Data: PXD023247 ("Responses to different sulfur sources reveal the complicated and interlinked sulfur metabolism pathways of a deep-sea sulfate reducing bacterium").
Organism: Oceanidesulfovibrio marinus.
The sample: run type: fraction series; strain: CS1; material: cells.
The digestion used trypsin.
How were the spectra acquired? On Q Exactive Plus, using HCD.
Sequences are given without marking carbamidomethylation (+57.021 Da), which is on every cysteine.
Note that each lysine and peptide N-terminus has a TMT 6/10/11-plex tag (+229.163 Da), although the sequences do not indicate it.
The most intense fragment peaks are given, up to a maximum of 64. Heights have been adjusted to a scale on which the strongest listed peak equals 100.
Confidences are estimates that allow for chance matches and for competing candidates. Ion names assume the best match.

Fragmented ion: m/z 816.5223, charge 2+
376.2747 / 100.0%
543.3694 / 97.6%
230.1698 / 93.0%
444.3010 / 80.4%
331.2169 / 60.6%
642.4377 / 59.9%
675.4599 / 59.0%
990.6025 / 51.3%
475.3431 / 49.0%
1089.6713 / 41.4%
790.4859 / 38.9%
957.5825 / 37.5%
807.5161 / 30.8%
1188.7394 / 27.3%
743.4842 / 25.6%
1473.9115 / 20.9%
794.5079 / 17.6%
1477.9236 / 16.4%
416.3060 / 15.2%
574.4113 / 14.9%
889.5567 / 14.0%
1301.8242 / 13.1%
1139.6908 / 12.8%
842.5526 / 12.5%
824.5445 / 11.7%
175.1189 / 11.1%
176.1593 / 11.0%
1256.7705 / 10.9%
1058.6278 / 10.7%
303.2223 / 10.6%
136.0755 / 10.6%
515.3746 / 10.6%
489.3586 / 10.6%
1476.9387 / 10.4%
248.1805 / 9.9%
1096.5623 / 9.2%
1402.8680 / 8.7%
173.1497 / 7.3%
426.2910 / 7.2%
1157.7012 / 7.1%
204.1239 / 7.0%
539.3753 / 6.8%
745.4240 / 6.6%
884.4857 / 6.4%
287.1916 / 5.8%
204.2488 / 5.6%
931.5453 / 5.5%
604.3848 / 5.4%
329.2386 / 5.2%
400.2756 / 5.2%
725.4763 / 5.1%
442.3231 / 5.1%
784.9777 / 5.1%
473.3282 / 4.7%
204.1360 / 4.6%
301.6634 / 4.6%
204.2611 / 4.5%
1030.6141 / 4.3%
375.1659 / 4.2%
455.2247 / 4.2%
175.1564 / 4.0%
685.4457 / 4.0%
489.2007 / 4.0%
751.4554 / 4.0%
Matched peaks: 230.1698 (whole tag) | 303.2223 (a1) | 331.2169 (b1) | 376.2747 (y1) | 416.3060 (a2) | 426.2910 (b2-18) | 444.3010 (b2) | 475.3431 (y2) | 515.3746 (a3) | 543.3694 (b3) | 574.4113 (y3) | 642.4377 (b4) | 675.4599 (y4) | 725.4763 (b5-18) | 743.4842 (b5) | 790.4859 (y5) | 807.5161 (p-18^2+) | 824.5445 (b6-18) | 842.5526 (b6) | 889.5567 (y6) | 957.5825 (b7) | 990.6025 (y7) | 1058.6278 (b8) | 1089.6713 (y8) | 1139.6908 (b9-18) | 1157.7012 (b9) | 1188.7394 (y9) | 1256.7705 (b10) | 1301.8242 (y10)
What it could be:
#1 TIVVTVDTVVK (confidence 0.99)
Molecular formula: C69[13C]8H136N14[15N]2O21
Calculated monoisotopic mass: 1631.0275 Da
Precursor mass error: +1.6 ppm
Explained intensity: 79%
Cleavages seen: 10 of 10
Source protein: Small ribosomal subunit protein uS17 (rpsQ, A0A6P1ZH15)
Position in protein: 24-34
Organism: Oceanidesulfovibrio marinus
Precursor neutral mass: 1631.030 Da
Residues the ladder does not order: none